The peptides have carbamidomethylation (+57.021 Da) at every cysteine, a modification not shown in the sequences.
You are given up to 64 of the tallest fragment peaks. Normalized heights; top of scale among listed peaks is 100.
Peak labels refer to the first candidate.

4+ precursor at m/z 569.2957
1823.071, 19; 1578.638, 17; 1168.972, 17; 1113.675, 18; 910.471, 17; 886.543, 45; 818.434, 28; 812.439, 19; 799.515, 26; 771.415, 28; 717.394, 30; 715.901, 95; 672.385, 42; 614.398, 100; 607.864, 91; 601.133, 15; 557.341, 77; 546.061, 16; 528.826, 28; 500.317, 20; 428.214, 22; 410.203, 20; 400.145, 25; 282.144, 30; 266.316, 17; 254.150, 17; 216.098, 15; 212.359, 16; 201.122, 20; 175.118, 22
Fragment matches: 175.118 [y1 +R] | 614.398 [y5] | 799.515 [y7 +GK] | 886.543 [y8 +S] | 500.317 [y9++ +L] | 528.826 [y10++ +G] | 1113.675 [y11 +G] | 557.341 [y11++] | 607.864 [y12++ +T] | 672.385 [y13++ +E] | 715.901 [y14++ +S] | 428.214 [b4] | 771.415 [y15-NH3++] | 282.144 [b3-H2O] | 410.203 [b4-H2O] | 201.122 [internal LS] | 216.098 [internal QS]
Match: EGLQSSNQSETGGLSGKPLTKR
Confidence in the match: almost certain
Modifications: none
Chemical formula: C93H160N30O36
Precursor mass error: -3.3 ppm
Intensity explained: 73%
Backbone bonds with an ion: 11 of 21
From protein: Dihydroorotate dehydrogenase (quinone) (pyrD, A5FHT2)
Protein positions: 257-278
Order not fixed by the main ion series: E1-Q4, S5-Q8, G16-K17, P18-K21

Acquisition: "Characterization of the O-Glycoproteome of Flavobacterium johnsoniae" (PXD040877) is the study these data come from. Sample from Flavobacterium johnsoniae UW101. Recorded for this sample: strain: UW101; extract: SDS-PAGE gel bands, trypsin digest. The proteins underwent trypsin digestion. The instrument in this experiment was Orbitrap Fusion Lumos.